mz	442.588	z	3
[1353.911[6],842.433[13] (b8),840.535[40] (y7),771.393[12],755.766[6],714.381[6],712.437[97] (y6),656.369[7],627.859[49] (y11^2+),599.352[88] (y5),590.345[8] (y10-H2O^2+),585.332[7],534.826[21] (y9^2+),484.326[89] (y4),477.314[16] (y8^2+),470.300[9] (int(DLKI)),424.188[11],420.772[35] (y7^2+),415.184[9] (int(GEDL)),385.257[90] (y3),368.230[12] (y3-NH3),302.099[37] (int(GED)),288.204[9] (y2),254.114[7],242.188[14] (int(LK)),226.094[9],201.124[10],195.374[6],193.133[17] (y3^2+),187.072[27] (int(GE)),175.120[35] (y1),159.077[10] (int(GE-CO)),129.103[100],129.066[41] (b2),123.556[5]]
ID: AGEDLKIDVPIR, near certain
Elemental formula: C58H100N16O19; Monoisotopic mass: 1324.7351 Da; Share of listed intensity explained: 80%; Cleavages seen: 11 of 11; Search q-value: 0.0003; Protein match: Titin (TTN, A0ABM5EUM0); Organism: Pogona vitticeps; Observed mass: 1324.742 Da

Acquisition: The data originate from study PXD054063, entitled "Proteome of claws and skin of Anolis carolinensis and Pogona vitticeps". Species in the dataset: Anolis carolinensis and Pogona vitticeps. Sample conditions: material: back skin. For digestion, trypsin was used. Spectra from Orbitrap Exploris 480, fragmentation method HCD.